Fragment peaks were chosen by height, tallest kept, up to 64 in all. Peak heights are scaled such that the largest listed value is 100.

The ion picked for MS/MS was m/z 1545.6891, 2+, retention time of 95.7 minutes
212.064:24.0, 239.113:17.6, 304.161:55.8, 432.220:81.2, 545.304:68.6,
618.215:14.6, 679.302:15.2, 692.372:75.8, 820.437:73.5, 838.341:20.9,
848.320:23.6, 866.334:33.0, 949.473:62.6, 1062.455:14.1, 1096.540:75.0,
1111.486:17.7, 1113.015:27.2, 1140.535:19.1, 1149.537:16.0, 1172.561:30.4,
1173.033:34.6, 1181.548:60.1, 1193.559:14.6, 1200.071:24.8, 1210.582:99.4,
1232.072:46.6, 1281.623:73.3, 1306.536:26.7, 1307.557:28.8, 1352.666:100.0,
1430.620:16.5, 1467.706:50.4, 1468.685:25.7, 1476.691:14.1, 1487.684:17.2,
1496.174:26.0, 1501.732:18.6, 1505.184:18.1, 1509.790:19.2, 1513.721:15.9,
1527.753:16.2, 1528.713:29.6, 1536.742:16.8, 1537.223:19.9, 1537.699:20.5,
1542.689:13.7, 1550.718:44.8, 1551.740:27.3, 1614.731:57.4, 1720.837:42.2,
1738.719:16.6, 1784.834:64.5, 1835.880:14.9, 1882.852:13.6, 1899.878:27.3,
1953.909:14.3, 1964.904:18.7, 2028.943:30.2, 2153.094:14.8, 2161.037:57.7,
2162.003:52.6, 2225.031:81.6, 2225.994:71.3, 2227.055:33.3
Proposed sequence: FTLDC(+47.98)THPVEDGIM(+15.99)DAANFEQFLQER 85%; else something else 15%
Mods: trioxidation on C5 and oxidation on M14; Molecular formula: C132H196N34O48S2; Precursor error: +8.2 ppm; Matched intensity: 70%; Backbone bonds with an ion: 19 of 25; Protein: Large ribosomal subunit protein eL22 (RPL22, P35268); Species: Homo sapiens
Peak assignments: internal-TH at 239.113, y2 at 304.161, y3 at 432.220, y4 at 545.304, y5 at 692.372, y6 at 820.437, a7 at 838.341, b7-H2O at 848.320, b7 at 866.334, y7 at 949.473, b9 at 1062.455, y8 at 1096.540, y19 2+ at 1113.015, y20-NH3 2+ at 1173.033, y20 2+ at 1181.548, y9-NH3 at 1193.559, y21-CH4SO 2+ at 1200.071, y9 at 1210.582, y21 2+ at 1232.072, y10 at 1281.623, b11 at 1306.536, y22 2+ at 1307.557, y11 at 1352.666, y12 at 1467.706, y13-CH4SO at 1550.718, y13 at 1614.731, y15-CH4SO at 1720.837, b15 at 1738.719, y15 at 1784.834, y16-NH3 at 1882.852, y16 at 1899.878, y17-CH4SO at 1964.904, y19-CH4SO at 2161.037, y19 at 2225.031

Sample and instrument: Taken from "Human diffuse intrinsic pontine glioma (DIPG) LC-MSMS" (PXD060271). Material from Homo sapiens was analysed. The sample: material: cells; extract: anti-Flag immunoprecipitation. The enzyme used for digestion was trypsin. The measurements used Q Exactive HF as the mass spectrometer and HCD for fragmentation.